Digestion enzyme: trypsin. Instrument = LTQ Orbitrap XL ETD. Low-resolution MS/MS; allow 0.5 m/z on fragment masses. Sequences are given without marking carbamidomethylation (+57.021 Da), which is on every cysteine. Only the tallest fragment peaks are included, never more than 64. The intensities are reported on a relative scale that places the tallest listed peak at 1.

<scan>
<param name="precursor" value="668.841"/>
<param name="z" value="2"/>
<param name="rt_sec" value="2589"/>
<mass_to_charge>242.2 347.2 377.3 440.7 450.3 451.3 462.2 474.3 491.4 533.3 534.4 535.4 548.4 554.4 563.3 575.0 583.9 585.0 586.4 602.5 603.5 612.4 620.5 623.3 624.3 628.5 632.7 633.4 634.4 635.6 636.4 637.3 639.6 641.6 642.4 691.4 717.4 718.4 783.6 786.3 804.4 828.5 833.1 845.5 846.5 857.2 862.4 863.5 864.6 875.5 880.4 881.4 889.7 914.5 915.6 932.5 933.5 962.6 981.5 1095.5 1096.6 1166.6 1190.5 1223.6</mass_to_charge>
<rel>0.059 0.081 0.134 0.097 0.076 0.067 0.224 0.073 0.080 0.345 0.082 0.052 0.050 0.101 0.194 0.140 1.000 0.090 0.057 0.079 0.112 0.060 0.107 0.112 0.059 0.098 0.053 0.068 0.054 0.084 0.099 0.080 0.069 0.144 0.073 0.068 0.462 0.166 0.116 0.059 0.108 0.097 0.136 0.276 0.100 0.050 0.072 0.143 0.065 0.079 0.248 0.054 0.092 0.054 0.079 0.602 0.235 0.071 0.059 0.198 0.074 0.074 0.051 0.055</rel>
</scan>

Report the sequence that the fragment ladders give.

Since the precursor at m/z 668.841 has charge 2+, its neutral mass is 1335.667 Da.

y ions read from the C-terminal end; the starting point is water plus a proton (19.018):
y(n) 347.2: +328.2 = an unresolved gap
y(n) 462.2: +115.0 = D
y(n) 533.3: +71.1 = A
y(n) 717.4: +184.1 = a gap (could be A + L/I, or P + S, in either order)
y(n) 845.5: +128.1 = K/Q
y(n) 932.5: +87.0 = S
y(n) 1095.5: +163.0 = Y
y(n) 1166.6: +71.1 = A
y(n) 1223.6: +57.0 = G
Spacing between the final y ion and MH+: 113.1 = L/I

b ladder, starting at 1.007 for a proton, read from the N-terminus:
b(n) 242.2: +241.2 = a gap (could be K/Q + L/I, in either order)
b(n) 691.4: +449.2 = an unresolved gap
b(n) 804.4: +113.0 = L/I
b(n) 875.5: +71.1 = A
b(n) 1190.5: +315.0 = a gap (could be E + W, in either order)
Mass difference, last b ion to MH+ minus H2O: 128.2 = K/Q

Given the precursor mass, the b ion at 691.4 and the y ion at 717.4 break bonds that are 71.1 apart: A
Given the precursor mass, the b ion at 1190.5 and the y ion at 347.2 break bonds that are 200.0 apart: a gap (could be A + E, or L/I + S, or T + V, in either order)

That gives LGAYS(K/Q)ALAD[200.0 Da](K/Q); these steps do not settle the rest. I and L are not distinguished.

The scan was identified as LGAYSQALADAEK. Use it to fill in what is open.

Gap 200.0 -> AE (200.080)
The whole peptide comes to 1335.667 Da, against 1335.667 measured.

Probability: 99%
Annotation:
- 583.9: y11 2+
- 932.5: y9
- 717.4: y7
- 533.3: y5
- 845.5: y8
- 933.5: y9 13C
- 462.2: y4
- 1095.5: y10
- 718.4: y7 13C
- 575.0: y11-H2O 2+
- 377.3: a4
- 804.4: b8
- 846.5: y8 13C
- 828.5: y8-NH3
- 534.4: y5 13C
- 347.2: y3
- 602.5: b6-H2O
- 875.5: b9
- 915.6: y9-NH3
- 1096.6: y10 13C
- 1166.6: y11
- 474.3: b5-H2O
- 962.6: a10
- 691.4: b7
- 612.4: y12 2+
- 242.2: b3
- 1223.6: y12
- 914.5: y9-H2O
- 1190.5: b12
- 548.4: y10 2+